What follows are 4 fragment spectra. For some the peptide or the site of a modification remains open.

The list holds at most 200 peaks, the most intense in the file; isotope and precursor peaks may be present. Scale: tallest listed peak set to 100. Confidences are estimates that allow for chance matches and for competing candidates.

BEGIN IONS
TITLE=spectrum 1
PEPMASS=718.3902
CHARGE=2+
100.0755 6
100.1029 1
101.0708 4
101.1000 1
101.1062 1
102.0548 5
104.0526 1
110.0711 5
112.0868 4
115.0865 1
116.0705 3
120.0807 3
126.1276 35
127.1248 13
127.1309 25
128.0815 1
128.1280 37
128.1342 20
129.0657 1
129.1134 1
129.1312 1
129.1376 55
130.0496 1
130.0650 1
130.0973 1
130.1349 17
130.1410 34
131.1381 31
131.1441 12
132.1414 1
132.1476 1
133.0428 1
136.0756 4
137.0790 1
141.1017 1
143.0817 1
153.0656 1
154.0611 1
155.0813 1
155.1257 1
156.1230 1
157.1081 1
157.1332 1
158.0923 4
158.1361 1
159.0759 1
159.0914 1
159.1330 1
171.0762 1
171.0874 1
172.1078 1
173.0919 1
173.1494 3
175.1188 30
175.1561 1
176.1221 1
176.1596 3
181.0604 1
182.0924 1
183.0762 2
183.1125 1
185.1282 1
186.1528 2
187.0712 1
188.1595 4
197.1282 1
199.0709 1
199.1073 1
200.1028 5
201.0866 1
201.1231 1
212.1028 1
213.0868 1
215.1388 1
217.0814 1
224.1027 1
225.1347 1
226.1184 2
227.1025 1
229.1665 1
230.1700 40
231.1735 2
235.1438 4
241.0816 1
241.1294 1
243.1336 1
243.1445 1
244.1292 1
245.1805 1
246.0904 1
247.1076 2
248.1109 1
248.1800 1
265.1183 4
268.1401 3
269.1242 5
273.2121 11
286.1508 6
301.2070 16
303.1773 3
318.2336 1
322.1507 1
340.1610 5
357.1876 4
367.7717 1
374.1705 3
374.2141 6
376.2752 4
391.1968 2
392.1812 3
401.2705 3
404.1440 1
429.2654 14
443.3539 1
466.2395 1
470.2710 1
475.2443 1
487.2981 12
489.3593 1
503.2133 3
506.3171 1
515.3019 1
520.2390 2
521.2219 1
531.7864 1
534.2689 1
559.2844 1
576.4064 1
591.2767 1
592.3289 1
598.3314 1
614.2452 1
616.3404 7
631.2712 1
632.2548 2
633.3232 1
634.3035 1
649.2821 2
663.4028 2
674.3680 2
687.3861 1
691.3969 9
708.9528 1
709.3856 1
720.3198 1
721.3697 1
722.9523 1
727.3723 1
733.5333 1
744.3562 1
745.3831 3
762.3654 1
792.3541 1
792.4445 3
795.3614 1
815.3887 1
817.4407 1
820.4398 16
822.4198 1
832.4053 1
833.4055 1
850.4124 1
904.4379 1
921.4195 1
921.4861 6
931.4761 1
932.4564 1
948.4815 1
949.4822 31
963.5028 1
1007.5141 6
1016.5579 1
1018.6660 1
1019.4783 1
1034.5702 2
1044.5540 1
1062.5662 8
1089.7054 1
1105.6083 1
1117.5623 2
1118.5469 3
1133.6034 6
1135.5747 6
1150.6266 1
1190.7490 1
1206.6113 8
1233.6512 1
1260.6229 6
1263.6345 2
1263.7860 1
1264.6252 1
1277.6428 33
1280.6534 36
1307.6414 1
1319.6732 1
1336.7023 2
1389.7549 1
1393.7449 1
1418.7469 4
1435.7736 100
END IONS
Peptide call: VARVQHELEAQR
Match confidence: weak
Lower-ranked matches: VARVQHEELAQR, weak
What each peak is for the leading candidate:
m/z 101.0708: Q immonium
m/z 102.0548: E immonium
m/z 110.0711: H immonium
m/z 112.0868: R-NH3 immonium
m/z 126.1276: reporter
m/z 127.1248: reporter
m/z 127.1309: reporter
m/z 128.1280: reporter
m/z 128.1342: reporter
m/z 129.1134: R immonium
m/z 129.1312: reporter
m/z 129.1376: reporter
m/z 130.1349: reporter
m/z 130.1410: reporter
m/z 131.1381: reporter
m/z 131.1441: reporter
m/z 132.1414: reporter isotope
m/z 132.1476: reporter isotope
m/z 157.1081: y1-H2O
m/z 158.0923: y1-NH3
m/z 175.1188: y1
m/z 176.1221: y1 isotope
m/z 286.1508: y2-NH3
m/z 303.1773: y2
m/z 357.1876: y3-NH3
m/z 374.2141: y3
m/z 531.7864: b9 2+
m/z 598.3314: y5-H2O
m/z 616.3404: y5
m/z 663.4028: a6
m/z 674.3680: b6-NH3
m/z 691.3969: b6
m/z 709.3856: precursor-H2O 2+
m/z 727.3723: y6-H2O
m/z 745.3831: y6
m/z 792.4445: a7
m/z 820.4398: b7
m/z 1034.5702: a9
m/z 1044.5540: b9-H2O
m/z 1062.5662: b9
m/z 1105.6083: a10
m/z 1133.6034: b10
m/z 1319.6732: y11-NH3
m/z 1336.7023: y11
m/z 1435.7736: precursor

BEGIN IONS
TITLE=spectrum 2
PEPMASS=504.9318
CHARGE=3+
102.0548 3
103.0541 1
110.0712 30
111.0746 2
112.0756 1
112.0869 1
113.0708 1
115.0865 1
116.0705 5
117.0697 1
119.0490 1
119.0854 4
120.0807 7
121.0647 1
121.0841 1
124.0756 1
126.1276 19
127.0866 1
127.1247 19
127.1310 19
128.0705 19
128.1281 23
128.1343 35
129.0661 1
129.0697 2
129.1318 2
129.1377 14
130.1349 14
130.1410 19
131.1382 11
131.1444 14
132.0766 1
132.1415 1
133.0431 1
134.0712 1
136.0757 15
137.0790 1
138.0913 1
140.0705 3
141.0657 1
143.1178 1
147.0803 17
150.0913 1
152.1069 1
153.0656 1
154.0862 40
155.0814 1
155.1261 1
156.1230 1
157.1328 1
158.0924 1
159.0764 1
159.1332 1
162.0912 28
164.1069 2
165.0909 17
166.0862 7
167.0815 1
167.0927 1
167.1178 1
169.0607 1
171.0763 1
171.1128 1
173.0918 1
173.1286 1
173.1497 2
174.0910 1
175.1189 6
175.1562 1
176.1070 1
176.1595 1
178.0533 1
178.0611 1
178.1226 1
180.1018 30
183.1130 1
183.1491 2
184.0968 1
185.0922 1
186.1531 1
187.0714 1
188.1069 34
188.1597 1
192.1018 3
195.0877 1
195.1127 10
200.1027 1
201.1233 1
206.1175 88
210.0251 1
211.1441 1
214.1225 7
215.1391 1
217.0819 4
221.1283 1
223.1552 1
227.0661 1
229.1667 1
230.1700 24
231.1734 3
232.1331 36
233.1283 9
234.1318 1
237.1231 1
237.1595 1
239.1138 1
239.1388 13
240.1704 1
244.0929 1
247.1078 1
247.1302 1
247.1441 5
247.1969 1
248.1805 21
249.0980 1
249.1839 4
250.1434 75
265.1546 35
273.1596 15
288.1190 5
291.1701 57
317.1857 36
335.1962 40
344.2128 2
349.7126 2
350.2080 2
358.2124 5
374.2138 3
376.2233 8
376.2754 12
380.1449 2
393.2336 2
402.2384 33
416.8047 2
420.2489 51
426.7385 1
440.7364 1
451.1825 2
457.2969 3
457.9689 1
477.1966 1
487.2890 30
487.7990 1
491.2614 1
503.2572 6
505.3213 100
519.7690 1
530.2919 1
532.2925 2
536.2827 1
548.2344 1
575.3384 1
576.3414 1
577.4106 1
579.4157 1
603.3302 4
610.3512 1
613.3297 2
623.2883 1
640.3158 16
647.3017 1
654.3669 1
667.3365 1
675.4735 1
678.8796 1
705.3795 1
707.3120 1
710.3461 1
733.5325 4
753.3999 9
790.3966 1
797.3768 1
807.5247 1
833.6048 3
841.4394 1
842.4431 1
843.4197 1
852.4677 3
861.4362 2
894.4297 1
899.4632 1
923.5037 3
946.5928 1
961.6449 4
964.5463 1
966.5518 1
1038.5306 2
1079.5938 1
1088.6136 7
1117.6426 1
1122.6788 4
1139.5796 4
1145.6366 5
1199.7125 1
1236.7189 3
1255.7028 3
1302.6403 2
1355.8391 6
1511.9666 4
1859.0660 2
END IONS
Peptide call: LPYTDAVLHEAQR
Match confidence: strong
What each peak is:
m/z 102.0548: E immonium
m/z 110.0712: H immonium
m/z 111.0746: H immonium isotope
m/z 112.0869: R-NH3 immonium
m/z 126.1276: reporter
m/z 127.1247: reporter
m/z 127.1310: reporter
m/z 128.1281: reporter
m/z 128.1343: reporter
m/z 129.1318: reporter
m/z 129.1377: reporter
m/z 130.1349: reporter
m/z 130.1410: reporter
m/z 131.1382: reporter
m/z 131.1444: reporter
m/z 132.1415: reporter isotope
m/z 136.0757: Y immonium
m/z 137.0790: Y immonium isotope
m/z 158.0924: y1-NH3
m/z 175.1189: y1
m/z 183.1491: a2
m/z 211.1441: b2
m/z 426.7385: y7 2+
m/z 503.2572: y4
m/z 519.7690: y9 2+
m/z 623.2883: y5-NH3
m/z 640.3158: y5
m/z 753.3999: y6
m/z 852.4677: y7
m/z 923.5037: y8
m/z 1038.5306: y9
m/z 1139.5796: b10
m/z 1302.6403: y11

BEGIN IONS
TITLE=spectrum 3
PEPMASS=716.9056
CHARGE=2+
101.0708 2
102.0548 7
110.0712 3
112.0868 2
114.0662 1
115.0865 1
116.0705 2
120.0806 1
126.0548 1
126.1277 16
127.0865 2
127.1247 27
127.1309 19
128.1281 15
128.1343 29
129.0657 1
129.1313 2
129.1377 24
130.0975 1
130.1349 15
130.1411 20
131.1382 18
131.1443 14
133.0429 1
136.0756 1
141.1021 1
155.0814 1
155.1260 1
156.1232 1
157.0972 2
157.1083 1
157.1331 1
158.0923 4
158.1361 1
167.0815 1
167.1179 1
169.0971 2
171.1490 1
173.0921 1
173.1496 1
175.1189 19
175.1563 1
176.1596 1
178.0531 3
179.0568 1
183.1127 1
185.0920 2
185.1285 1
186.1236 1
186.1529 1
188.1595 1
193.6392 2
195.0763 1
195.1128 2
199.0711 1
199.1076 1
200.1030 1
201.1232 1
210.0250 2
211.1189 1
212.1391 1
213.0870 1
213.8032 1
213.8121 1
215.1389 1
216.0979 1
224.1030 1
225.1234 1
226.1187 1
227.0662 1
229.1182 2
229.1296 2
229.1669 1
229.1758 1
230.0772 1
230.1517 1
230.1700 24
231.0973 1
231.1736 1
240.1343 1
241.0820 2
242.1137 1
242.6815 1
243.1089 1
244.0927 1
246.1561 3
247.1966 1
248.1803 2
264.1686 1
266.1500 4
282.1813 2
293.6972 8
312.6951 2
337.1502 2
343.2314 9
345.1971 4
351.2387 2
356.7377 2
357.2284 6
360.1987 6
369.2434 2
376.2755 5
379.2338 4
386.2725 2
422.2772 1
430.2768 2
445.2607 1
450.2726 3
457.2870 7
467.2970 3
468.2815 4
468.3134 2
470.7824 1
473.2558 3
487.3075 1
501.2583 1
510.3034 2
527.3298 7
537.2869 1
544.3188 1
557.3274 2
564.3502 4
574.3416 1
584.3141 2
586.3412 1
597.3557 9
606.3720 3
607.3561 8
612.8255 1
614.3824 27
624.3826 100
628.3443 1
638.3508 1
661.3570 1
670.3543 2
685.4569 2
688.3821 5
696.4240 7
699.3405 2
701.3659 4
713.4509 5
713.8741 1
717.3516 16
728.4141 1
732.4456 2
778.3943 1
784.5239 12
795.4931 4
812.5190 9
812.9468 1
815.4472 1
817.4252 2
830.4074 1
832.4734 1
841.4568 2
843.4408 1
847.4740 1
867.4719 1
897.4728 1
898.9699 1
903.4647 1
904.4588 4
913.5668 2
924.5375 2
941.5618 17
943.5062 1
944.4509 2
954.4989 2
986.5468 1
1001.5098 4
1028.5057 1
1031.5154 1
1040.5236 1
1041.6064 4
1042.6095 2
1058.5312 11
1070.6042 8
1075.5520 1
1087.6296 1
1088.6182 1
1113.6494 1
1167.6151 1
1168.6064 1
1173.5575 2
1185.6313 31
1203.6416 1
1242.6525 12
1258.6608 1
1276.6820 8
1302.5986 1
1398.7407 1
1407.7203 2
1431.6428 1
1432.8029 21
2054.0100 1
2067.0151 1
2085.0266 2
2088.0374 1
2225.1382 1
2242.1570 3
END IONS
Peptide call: (tmt)-DQIDENLK(tmt)
Match confidence: moderate
What each peak is:
m/z 101.0708: Q immonium
m/z 102.0548: E immonium
m/z 126.1277: reporter
m/z 127.1247: reporter
m/z 127.1309: reporter
m/z 128.1281: reporter
m/z 128.1343: reporter
m/z 129.1313: reporter
m/z 129.1377: reporter
m/z 130.1349: reporter
m/z 130.1411: reporter
m/z 131.1382: reporter
m/z 131.1443: reporter
m/z 230.1700: intact tag
m/z 231.1736: intact tag isotope
m/z 345.1971: b1
m/z 376.2755: y1
m/z 445.2607: a2
m/z 473.2558: b2
m/z 586.3412: b3
m/z 701.3659: b4
m/z 732.4456: y4
m/z 830.4074: b5
m/z 847.4740: y5
m/z 944.4509: b6
m/z 1070.6042: y7-H2O
m/z 1088.6182: y7
m/z 1432.8029: precursor

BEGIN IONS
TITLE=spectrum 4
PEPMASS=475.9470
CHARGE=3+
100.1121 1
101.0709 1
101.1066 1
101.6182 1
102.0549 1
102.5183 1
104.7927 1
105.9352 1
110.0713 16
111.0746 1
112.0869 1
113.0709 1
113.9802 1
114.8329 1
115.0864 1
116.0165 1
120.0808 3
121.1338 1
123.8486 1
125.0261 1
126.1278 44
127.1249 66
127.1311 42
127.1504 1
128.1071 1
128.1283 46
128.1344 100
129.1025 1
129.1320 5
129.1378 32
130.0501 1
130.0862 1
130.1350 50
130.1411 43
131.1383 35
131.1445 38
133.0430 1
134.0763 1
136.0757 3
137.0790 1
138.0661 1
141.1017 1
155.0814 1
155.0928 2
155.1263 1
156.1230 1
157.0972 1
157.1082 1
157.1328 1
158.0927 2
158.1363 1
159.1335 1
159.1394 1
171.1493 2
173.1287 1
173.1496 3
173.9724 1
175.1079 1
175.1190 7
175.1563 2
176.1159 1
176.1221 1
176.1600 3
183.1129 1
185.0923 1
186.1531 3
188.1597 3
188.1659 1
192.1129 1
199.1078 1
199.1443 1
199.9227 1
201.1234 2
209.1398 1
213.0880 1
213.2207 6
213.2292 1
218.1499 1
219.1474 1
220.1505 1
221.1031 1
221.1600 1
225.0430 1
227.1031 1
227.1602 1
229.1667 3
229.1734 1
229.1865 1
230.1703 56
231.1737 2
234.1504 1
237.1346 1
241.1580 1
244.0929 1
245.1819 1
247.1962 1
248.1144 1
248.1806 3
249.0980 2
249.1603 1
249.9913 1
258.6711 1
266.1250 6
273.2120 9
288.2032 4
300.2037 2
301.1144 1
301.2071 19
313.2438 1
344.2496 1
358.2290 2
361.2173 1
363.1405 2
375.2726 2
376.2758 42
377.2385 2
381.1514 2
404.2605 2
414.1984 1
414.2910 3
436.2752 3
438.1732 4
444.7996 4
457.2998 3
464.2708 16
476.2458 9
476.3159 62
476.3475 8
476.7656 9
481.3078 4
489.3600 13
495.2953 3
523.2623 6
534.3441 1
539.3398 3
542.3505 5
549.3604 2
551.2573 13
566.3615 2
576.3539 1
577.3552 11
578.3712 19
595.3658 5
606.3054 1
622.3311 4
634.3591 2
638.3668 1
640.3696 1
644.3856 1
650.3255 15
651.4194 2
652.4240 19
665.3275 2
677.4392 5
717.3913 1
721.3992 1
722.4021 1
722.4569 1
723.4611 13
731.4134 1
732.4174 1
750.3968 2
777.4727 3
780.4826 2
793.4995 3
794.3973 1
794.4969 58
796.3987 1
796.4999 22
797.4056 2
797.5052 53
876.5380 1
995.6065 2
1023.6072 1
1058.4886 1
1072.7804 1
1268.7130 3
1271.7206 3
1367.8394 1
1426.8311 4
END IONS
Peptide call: HQDGLVVVTTK(tmt)
Match confidence: very strong
What each peak is:
m/z 101.0709: Q immonium
m/z 110.0713: H immonium
m/z 111.0746: H immonium isotope
m/z 126.1278: reporter
m/z 127.1249: reporter
m/z 127.1311: reporter
m/z 128.1283: reporter
m/z 128.1344: reporter
m/z 129.1320: reporter
m/z 129.1378: reporter
m/z 130.1350: reporter
m/z 130.1411: reporter
m/z 131.1383: reporter
m/z 131.1445: reporter
m/z 230.1703: intact tag
m/z 231.1737: intact tag isotope
m/z 248.1144: b2-H2O
m/z 249.0980: b2-NH3
m/z 266.1250: b2
m/z 301.1144: internal QDG
m/z 363.1405: b3-H2O
m/z 376.2758: y1
m/z 381.1514: b3
m/z 414.1984: internal QDGL
m/z 438.1732: b4
m/z 523.2623: a5
m/z 551.2573: b5
m/z 578.3712: y3
m/z 622.3311: a6
m/z 650.3255: b6
m/z 677.4392: y4

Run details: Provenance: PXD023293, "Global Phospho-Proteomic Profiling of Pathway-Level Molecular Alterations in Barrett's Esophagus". Sample species: Homo sapiens. The protein sample was treated with trypsin for digestion. Tandem mass spectra were obtained on Q Exactive HF-X. Peaks come from MaxQuant's processed lists, in which most multiply charged fragments are given as 1+.